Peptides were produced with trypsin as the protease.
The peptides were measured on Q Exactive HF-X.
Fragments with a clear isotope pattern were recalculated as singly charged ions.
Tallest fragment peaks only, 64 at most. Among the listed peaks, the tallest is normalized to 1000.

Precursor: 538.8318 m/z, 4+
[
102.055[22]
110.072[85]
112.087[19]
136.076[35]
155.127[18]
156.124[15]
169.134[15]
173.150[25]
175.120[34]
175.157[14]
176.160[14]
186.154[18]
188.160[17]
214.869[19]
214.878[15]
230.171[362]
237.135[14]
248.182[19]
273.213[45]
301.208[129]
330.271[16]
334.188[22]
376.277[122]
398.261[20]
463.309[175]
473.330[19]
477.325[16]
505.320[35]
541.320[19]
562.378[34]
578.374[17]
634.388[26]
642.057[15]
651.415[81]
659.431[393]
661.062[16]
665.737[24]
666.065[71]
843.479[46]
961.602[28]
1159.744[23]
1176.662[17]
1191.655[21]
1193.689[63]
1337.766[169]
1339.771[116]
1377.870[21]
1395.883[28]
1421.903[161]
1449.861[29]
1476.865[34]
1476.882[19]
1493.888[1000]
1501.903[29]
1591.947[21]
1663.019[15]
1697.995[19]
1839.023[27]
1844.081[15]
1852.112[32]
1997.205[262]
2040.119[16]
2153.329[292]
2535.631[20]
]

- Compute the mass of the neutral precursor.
  By the relation M = (m/z − 1.00728) × 4, M is 2151.298 Da.

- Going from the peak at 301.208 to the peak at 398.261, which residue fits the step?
  The residue mass of proline (P) is 97.053, which matches the gap of 97.053.

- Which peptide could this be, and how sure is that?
  (tmt)-APPRPAK(tmt)TTDPVSK(tmt)
Confidence in the match: secure, 99%

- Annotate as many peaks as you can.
  y1+ 376.277
y2+ 463.309
y3+ 562.378
y4+ 659.431
y10+ 1501.903
y13+ 1852.112
b1+ 301.208
b2+ 398.261
b4+ 651.415
b10+ 1493.888
b4-NH3+ 634.388
b7-NH3+ 1159.744
b10-NH3+ 1476.865
a1+ 273.213
internal PAK(tmt)TTD 843.479
imm R-NH3 112.087
tag ion 230.171

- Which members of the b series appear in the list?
  b1, b2, b4 and b10.

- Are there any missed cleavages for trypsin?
  1, located after K7.